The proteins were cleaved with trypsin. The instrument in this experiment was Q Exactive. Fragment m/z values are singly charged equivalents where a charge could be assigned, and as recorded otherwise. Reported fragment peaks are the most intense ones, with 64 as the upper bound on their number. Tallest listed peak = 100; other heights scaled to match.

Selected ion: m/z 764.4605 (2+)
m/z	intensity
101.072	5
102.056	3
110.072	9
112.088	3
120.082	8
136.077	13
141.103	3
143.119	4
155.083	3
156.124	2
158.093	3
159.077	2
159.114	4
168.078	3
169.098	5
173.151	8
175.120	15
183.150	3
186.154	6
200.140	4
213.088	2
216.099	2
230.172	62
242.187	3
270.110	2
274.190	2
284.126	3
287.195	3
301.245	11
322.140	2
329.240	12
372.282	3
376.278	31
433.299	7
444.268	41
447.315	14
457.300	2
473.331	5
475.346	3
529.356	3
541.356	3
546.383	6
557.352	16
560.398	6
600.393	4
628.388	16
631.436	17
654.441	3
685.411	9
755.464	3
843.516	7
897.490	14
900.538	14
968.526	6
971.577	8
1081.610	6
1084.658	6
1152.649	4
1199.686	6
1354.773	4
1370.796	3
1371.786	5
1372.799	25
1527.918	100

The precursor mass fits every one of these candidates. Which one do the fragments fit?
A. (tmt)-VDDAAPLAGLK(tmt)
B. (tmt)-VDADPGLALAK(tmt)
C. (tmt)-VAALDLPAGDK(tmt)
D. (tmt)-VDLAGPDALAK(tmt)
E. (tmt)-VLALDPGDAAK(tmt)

Candidate D.

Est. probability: 99%
Peak assignments:
| m/z | ion |
|---|---|
| 376.278 | y(1) |
| 447.315 | y(2) |
| 560.398 | y(3) |
| 631.436 | y(4) |
| 843.516 | y(6) |
| 900.538 | y(7) |
| 971.577 | y(8) |
| 1084.658 | y(9) |
| 1199.686 | y(10) |
| 329.240 | b(1) |
| 444.268 | b(2) |
| 557.352 | b(3) |
| 628.388 | b(4) |
| 685.411 | b(5) |
| 897.490 | b(7) |
| 968.526 | b(8) |
| 1081.610 | b(9) |
| 1152.649 | b(10) |
| 301.245 | a(1) |
| 529.356 | a(3) |
| 600.393 | a(4) |
| 755.464 | parent-H2O^2 |
| 1527.918 | parent |
| 155.083 | internal GP |
| 213.088 | internal PD |
| 270.110 | internal GPD |
| 284.126 | internal PDA |
| 230.172 | whole tag |